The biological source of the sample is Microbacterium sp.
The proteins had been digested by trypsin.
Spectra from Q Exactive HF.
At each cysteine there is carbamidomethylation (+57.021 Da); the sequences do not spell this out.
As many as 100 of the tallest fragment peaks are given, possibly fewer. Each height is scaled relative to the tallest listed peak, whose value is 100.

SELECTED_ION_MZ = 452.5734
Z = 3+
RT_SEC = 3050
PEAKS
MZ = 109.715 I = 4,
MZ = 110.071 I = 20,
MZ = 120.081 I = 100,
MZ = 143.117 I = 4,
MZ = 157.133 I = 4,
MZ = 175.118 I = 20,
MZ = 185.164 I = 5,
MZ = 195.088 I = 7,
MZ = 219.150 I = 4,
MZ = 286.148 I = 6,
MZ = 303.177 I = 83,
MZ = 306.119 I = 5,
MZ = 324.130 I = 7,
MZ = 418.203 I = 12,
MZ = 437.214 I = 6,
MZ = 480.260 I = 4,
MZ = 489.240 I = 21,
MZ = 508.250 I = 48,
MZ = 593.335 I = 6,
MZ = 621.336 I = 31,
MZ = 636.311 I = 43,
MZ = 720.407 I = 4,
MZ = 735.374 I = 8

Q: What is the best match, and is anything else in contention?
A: {"HGELAIVFADQR": 0.99}

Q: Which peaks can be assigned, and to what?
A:
ion	m/z
imm(H)	110.071
imm(F)	120.081
y1	175.118
b2	195.088
y2-NH3	286.148
y2	303.177
b3-H2O	306.119
b3	324.130
y3	418.203
b4	437.214
y4	489.240
b5	508.250
a6	593.335
b6	621.336
y5	636.311
b7	720.407
y6	735.374